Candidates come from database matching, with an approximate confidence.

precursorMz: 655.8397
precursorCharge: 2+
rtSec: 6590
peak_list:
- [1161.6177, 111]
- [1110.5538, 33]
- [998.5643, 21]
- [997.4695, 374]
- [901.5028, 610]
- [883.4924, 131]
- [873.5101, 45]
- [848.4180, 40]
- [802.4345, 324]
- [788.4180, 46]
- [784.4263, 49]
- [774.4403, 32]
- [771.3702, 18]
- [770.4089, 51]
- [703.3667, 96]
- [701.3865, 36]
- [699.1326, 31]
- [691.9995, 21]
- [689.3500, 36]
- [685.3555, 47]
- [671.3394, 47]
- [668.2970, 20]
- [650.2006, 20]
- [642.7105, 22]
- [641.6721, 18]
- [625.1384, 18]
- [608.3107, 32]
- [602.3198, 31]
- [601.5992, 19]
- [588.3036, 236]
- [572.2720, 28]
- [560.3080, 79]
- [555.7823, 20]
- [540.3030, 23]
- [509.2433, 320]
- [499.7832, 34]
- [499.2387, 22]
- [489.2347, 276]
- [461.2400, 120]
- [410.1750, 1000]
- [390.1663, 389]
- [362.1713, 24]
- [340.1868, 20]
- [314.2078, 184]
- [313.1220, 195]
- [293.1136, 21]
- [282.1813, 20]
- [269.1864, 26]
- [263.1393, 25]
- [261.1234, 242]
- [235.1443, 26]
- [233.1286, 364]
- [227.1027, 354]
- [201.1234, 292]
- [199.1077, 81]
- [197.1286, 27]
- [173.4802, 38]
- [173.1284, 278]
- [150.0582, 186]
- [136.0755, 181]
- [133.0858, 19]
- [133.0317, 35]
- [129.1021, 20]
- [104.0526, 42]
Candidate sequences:
1. SLLPEYVVPYM, 0.99
Precursor error: +1.6 ppm | Matched intensity: 88% | Cleavages seen: 8 of 10 | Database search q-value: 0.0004 | Protein match: Sister chromatid cohesion protein PDS5 homolog A (PDS5A, Q29RF7) | Position in protein: 995-1005 | Neutral mass: 1309.665 Da | Residues whose order the peaks leave open: S1-L2, P4-E5
Ion assignments:
104.0526,immonium M
136.0755,immonium Y
150.0582,y1
173.1284,a2
197.1286,internal VP
199.1077,internal PE-CO
201.1234,b2
227.1027,internal PE
233.1286,internal PY-CO
235.1443,internal YV-CO
261.1234,internal PY
263.1393,internal YV
293.1136,internal EY
313.1220,y2
314.2078,b3
340.1868,internal LPE
390.1663,internal PEY
410.1750,y3
489.2347,internal PEYV
509.2433,y4
540.3030,b5
588.3036,internal PEYVV
608.3107,y5
685.3555,b6-H2O
703.3667,b6
771.3702,y6
774.4403,a7
784.4263,b7-H2O
802.4345,b7
873.5101,a8
883.4924,b8-H2O
901.5028,b8
997.4695,y8
998.5643,b9
1110.5538,y9
1161.6177,b10

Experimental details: The sample was obtained from Homo sapiens. Undigested sample; no protease applied. For these measurements the instrument was Orbitrap Fusion and fragmentation was done by HCD.